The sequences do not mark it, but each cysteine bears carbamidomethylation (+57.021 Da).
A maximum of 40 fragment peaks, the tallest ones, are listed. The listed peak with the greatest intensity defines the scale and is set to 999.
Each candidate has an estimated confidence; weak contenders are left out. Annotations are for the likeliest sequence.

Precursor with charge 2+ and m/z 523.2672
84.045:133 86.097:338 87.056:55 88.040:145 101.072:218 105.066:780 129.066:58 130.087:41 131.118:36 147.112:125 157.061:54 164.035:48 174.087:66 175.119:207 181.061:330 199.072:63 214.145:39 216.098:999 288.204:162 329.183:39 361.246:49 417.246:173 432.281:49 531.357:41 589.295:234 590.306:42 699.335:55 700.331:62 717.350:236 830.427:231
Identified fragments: 175.12 -> y(1); 288.20 -> y(2); 417.25 -> y(3); 589.30 -> y(5); 717.35 -> y(6); 216.10 -> b(2); 329.18 -> b(3); 700.33 -> y(6)-NH3; 199.07 -> b(2)-NH3; 84.05 -> imm E-H2O; 86.10 -> imm L/I; 88.04 -> imm D; 101.07 -> imm Q
Peptide: SQIQGDELR (99%)
Modifications: none; Formula: C42H72N14O17; Precursor mass error: -0.1 ppm; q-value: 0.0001; Residues whose order the peaks leave open: S1-Q2, G5-D6

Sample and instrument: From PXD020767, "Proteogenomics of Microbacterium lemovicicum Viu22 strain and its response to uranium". Taxonomy: Microbacterium sp. LEw-1055. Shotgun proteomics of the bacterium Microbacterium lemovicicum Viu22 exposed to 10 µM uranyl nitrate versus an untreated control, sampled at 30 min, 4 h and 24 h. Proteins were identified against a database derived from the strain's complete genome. Sample conditions: strain: Viu22. Peptides were produced with trypsin as the protease. Tandem mass spectra were obtained on Q Exactive HF.